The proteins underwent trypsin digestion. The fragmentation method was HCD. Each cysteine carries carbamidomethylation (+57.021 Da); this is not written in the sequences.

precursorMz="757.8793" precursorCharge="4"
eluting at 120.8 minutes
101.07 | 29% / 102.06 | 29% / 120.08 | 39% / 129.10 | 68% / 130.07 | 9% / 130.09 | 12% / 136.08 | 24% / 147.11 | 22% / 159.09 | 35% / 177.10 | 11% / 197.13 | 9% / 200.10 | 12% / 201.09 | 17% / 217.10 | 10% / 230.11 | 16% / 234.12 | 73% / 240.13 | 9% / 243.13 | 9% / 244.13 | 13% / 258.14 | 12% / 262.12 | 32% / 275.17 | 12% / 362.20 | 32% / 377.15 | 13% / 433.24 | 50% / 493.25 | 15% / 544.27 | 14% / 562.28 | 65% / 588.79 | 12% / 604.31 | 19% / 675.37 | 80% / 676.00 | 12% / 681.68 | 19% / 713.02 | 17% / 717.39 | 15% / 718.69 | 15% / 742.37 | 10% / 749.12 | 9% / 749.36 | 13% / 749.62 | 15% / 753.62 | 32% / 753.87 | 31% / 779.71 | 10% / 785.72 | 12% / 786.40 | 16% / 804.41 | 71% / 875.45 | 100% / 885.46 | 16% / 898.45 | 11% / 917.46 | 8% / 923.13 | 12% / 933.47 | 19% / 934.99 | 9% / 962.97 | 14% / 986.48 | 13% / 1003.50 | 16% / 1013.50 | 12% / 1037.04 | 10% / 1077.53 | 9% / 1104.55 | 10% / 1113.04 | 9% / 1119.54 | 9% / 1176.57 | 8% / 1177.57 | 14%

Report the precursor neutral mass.
By the relation M = (m/z − 1.00728) × 4, M is 3027.488 Da.

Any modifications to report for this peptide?
No, nothing to report.

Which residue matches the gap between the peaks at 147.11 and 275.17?
The peaks are 128.06 apart, matching glutamine (Q) with residue mass 128.06.

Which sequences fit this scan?
NFDKVLSEWKQKYEETQAELEASQK - confident

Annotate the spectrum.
{"y8": 875.45, "y6": 675.37, "a2": 234.12, "y7": 804.41, "y1-H2O": 129.10, "y5": 562.28, "y4": 433.24, "imm(F)": 120.08, "imm(W)": 159.09, "y3": 362.20, "precursor-NH3⁴⁺": 753.62, "b2": 262.12, "precursor-NH3⁴⁺+i": 753.87, "imm(E)": 102.06, "imm(Q)": 101.07, "imm(Y)": 136.08, "y1": 147.11, "b5": 604.31, "b8": 933.47, "internal AE": 201.09, "internal TQ": 230.11, "y7-H2O": 786.40, "y9": 1003.50, "b17³⁺": 718.69, "b6": 717.39, "y9-H2O²⁺": 493.25, "b15²⁺": 962.97, "y5-H2O": 544.27, "b19²⁺": 1177.57, "y9-NH3": 986.48, "b3": 377.15, "internal DK": 244.13, "b16²⁺": 1013.50, "b16³⁺": 676.00, "internal QA": 200.10, "y2-NH3": 258.14, "y23³⁺": 923.13, "y2": 275.17, "y1-NH3": 130.09, "b14²⁺": 898.45, "b18³⁺": 742.37, "y10": 1104.55, "b17²⁺": 1077.53, "b9": 1119.54, "internal EL": 243.13, "b18²⁺": 1113.04}

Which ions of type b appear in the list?
b2, b3, b5, b6, b8, b9, b14, b15, b16, b17, b18 and b19.

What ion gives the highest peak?
m/z 875.45 is labelled y8, which refers to the last 8 residues (AELEASQK), charge 1+.

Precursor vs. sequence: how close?
The calculated m/z comes out at 757.8779, for an error of +1.8 ppm.

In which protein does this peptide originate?
Myosin-8 (MYH8, P13535), residues 1451 to 1475.